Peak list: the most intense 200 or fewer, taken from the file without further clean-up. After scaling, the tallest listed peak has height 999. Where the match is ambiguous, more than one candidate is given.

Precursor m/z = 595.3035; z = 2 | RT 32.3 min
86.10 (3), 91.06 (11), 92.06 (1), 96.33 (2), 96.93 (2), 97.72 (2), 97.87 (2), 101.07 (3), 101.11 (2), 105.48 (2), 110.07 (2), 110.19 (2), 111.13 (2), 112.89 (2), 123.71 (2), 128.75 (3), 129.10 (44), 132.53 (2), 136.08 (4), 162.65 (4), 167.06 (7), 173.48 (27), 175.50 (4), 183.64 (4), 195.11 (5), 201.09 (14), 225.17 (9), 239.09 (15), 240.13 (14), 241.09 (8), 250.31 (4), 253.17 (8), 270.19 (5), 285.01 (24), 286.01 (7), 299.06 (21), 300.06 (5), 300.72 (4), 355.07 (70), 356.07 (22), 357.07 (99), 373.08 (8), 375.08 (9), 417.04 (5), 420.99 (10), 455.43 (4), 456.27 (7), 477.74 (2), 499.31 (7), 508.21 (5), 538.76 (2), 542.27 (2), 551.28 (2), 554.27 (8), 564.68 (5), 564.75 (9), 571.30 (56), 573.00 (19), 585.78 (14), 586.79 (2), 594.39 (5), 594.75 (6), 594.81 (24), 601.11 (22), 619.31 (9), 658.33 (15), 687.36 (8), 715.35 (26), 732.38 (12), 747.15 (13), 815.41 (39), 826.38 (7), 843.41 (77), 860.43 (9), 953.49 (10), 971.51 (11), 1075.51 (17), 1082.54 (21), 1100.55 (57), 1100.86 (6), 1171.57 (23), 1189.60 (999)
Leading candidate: RLWDSGQKEA - 0.99
Mods: none
Calculated monoisotopic mass: 1188.5887 Da
Matched intensity: 67%
Bonds covered: 8 of 9
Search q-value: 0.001
Neutral mass: 1188.592 Da
Order not shown by the fragments: R1-L2
What each peak is: 86.10 = Imm-L/I, 101.07 = Imm-Q, 101.11 = Imm-K, 201.09 = y2-H2O, 253.17 = b2-NH3, 270.19 = b2, 456.27 = b3, 477.74 = b8-NH3(2+), 554.27 = b4-NH3, 571.30 = b4, 619.31 = y6, 658.33 = b5, 687.36 = a6, 715.35 = b6, 815.41 = a7, 826.38 = b7-NH3, 843.41 = b7, 971.51 = b8, 1082.54 = b9-H2O, 1100.55 = b9, 1189.60 = p

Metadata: The sample was sourced from Homo sapiens. Conditions of this sample: run type: fraction series; strain: SK-N-MC expressing HLA-A*02:01; material: cells; health: Ewing sarcoma; treatment: untreated; extract: HLA class I peptides (bb7.2 immunoprecipitation); fraction: 3. No digest: the peptides were measured without adding a protease. Spectra from Orbitrap Fusion.